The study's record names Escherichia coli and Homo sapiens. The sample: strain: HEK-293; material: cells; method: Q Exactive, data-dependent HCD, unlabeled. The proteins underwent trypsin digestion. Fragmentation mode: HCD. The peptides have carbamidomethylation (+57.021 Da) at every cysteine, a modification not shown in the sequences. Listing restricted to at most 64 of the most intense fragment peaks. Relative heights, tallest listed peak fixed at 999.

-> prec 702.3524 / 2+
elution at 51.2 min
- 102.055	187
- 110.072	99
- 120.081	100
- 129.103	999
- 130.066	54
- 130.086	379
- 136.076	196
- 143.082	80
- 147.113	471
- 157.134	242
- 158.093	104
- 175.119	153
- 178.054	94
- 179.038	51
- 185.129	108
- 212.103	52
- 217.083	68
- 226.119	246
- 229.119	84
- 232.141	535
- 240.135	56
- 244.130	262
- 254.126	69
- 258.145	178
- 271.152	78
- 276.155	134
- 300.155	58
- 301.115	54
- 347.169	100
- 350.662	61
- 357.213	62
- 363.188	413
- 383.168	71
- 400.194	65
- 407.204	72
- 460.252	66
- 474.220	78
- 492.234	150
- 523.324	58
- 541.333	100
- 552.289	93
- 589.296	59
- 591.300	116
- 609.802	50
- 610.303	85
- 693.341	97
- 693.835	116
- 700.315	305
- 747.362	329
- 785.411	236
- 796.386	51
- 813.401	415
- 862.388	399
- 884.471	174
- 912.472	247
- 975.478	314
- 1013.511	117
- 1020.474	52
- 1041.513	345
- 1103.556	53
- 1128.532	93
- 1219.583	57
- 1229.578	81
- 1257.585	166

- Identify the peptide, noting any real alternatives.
  NREWNIVESEK, almost certain

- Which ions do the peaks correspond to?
  imm(E) (102.055); y1-H2O (129.103); y1-NH3 (130.086); y1 (147.113); b2-NH3 (254.126); y2-H2O (258.145); b2 (271.152); y2 (276.155); b5 2+ (350.662); y3 (363.188); b3-NH3 (383.168); b3 (400.194); b6 2+ (407.204); y4-H2O (474.220); y4 (492.234); y5 (591.300); precursor-H2O 2+ (693.341); precursor-NH3 2+ (693.835); b5 (700.315); a6 (785.411); b6 (813.401); a7 (884.471); b7 (912.472); a8 (1013.511); b8 (1041.513); b10 (1257.585)

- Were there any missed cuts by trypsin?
  The enzyme failed to cut after R2, giving a count of 1.